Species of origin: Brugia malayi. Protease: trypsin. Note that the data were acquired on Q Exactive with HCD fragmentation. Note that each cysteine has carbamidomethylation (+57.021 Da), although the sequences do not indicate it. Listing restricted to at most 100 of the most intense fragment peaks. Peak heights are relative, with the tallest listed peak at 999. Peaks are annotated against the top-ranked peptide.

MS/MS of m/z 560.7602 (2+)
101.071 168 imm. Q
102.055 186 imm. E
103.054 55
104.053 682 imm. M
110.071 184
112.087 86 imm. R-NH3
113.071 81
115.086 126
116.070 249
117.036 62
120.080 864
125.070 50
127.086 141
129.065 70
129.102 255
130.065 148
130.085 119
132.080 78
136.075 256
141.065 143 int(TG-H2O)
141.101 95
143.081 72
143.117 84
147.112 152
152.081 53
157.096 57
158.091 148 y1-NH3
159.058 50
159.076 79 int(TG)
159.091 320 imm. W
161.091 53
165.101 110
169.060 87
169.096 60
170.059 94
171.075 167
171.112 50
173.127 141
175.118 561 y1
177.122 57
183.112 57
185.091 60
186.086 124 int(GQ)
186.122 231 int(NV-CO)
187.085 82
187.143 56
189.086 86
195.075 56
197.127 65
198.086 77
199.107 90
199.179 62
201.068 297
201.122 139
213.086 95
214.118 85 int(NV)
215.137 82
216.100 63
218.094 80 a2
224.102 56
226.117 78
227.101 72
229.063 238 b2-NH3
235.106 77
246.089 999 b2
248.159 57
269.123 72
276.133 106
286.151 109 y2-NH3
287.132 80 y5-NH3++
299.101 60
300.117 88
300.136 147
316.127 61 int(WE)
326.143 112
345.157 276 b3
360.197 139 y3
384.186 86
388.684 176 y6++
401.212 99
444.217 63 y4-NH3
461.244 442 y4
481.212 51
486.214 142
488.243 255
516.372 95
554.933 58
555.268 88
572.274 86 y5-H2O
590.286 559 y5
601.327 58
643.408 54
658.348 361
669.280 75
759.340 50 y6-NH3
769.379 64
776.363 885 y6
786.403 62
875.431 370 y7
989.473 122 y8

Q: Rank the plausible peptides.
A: {"MNVWETGQR": 0.90}

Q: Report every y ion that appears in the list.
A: y1, y3, y4, y5, y6, y7 and y8.

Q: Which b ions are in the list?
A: b2 and b3.